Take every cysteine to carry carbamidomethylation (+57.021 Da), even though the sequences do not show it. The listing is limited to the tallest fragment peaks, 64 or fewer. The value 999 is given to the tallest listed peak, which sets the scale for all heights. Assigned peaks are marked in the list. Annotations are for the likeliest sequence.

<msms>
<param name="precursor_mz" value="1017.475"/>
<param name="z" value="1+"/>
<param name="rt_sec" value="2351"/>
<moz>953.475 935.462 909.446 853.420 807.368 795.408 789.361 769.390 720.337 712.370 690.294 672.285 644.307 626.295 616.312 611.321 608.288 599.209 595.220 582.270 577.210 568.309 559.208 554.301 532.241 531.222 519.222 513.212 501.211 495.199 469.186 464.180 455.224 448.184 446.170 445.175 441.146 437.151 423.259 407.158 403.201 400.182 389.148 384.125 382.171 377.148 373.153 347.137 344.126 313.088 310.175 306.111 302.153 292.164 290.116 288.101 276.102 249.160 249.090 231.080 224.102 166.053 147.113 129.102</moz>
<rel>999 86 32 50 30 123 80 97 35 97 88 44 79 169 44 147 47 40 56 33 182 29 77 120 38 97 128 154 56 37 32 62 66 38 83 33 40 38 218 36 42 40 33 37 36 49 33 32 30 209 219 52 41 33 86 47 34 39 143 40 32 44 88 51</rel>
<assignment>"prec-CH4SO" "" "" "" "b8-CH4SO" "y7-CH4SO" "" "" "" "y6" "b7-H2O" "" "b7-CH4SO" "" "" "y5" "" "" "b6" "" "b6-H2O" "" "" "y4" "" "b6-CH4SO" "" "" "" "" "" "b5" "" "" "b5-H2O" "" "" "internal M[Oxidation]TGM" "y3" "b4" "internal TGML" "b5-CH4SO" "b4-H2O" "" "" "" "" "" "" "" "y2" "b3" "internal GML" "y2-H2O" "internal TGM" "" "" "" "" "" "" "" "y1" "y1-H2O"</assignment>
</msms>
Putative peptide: GTM[Oxidation]TGMLYK
Probability correct: 99%
Elemental formula: C43H72N10O14S2
Theoretical neutral mass: 1016.4671 Da
Cleavages seen: 6 of 8
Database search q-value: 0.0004
Measured neutral mass: 1016.468 Da

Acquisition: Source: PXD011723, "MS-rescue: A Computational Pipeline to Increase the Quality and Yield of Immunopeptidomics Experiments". The analysed material came from Homo sapiens. Sample conditions: strain: Jurkat; material: cells; health: T-cell acute lymphoblastic leukemia; treatment: lysis with sodium deoxycholate; dose: 0.25% (w/v); extract: HLA class I immunoprecipitation (W6/32); fraction: pooled odd fractions. Undigested sample; no protease applied. Measured on Orbitrap Fusion Lumos.